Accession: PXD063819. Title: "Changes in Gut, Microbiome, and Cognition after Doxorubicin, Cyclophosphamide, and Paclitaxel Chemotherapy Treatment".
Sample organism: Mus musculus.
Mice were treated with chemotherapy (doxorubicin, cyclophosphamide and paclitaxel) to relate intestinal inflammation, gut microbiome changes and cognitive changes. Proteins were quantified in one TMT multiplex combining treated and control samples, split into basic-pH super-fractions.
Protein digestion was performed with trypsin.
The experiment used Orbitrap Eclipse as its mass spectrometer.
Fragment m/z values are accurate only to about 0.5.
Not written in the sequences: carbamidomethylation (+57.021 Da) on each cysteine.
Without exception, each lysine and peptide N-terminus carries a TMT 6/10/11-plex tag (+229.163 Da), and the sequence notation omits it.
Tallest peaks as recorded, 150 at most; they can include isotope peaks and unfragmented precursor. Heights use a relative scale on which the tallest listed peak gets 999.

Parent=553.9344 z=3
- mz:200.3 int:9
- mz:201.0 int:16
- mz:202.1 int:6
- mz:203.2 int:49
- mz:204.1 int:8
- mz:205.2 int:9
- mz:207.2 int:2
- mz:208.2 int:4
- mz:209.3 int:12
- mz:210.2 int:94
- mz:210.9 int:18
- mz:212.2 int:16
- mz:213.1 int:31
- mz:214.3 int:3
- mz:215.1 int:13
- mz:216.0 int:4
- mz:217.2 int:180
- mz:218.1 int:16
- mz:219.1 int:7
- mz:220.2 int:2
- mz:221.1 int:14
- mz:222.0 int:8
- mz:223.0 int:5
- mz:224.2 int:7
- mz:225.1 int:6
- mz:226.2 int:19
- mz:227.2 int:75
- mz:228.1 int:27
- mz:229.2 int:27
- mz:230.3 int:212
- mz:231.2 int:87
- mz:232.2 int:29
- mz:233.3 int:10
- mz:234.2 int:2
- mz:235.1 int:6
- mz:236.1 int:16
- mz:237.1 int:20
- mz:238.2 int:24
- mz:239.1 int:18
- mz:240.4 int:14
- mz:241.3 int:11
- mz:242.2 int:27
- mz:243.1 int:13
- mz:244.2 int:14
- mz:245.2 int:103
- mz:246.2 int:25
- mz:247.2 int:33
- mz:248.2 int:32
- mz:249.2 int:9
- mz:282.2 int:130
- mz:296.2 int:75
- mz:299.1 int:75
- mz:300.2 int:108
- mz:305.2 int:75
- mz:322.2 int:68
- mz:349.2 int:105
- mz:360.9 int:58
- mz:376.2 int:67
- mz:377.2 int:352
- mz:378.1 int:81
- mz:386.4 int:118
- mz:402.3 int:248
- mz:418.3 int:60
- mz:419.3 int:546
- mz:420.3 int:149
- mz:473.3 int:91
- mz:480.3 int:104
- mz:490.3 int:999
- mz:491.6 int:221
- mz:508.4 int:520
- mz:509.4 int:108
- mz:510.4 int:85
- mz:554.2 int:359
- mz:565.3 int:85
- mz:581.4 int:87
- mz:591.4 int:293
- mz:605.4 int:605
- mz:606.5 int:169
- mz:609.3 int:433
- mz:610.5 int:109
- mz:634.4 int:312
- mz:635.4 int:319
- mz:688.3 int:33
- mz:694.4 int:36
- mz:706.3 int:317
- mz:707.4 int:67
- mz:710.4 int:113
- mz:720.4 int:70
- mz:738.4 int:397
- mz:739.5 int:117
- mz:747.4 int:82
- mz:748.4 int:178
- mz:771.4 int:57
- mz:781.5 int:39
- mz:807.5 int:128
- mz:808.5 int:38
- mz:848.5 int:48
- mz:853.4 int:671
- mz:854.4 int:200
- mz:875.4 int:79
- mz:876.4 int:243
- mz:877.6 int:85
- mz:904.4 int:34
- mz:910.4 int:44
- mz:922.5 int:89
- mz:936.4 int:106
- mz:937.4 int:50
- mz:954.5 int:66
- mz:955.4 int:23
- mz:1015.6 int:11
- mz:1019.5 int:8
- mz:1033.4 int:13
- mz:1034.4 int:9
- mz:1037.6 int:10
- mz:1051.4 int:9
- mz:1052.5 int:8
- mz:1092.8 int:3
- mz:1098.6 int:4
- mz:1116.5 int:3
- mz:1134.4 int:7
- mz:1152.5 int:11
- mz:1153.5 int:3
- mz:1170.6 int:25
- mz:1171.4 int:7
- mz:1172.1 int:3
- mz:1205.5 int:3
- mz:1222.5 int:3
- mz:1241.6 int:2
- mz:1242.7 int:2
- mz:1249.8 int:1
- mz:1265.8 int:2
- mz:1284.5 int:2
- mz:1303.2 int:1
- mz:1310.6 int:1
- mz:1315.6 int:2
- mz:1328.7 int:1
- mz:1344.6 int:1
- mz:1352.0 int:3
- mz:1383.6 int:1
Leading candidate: FMTEDTTDAPFR
Estimated confidence: 0.99
Theoretical neutral mass: 1658.7813 Da; Share of listed intensity explained: 63%; Protein's organism: Mus musculus; Neutral mass: 1658.781 Da; Stretches of unproven order: F11-R12
Annotated peaks: y2 at 322.2 | y3 at 419.3 | y3^2 at 210.2 | y4 at 490.3 | y5 at 605.4 | y6 at 706.3 | y7 at 807.5 | y8 at 922.5 | b1 at 377.2 | b2 at 508.4 | b3 at 609.3 | b4 at 738.4 | b5 at 853.4 | b6 at 954.5 | b8 at 1170.6 | y3-NH3 at 402.3 | y4-NH3 at 473.3 | y8-H2O at 904.4 | b3-H2O at 591.4 | b4-H2O at 720.4 | b6-H2O at 936.4 | a1 at 349.2 | a2 at 480.3 | a3 at 581.4 | a4 at 710.4 | b1 isotope at 378.1 | y3 isotope at 420.3 | b2 isotope at 509.4 | y5 isotope at 606.5 | b3 isotope at 610.5 | y6 isotope at 707.4 | b4 isotope at 739.5 | y7 isotope at 808.5 | b5 isotope at 854.4 | b6-H2O isotope at 937.4 | b6 isotope at 955.4 | b8 isotope at 1171.4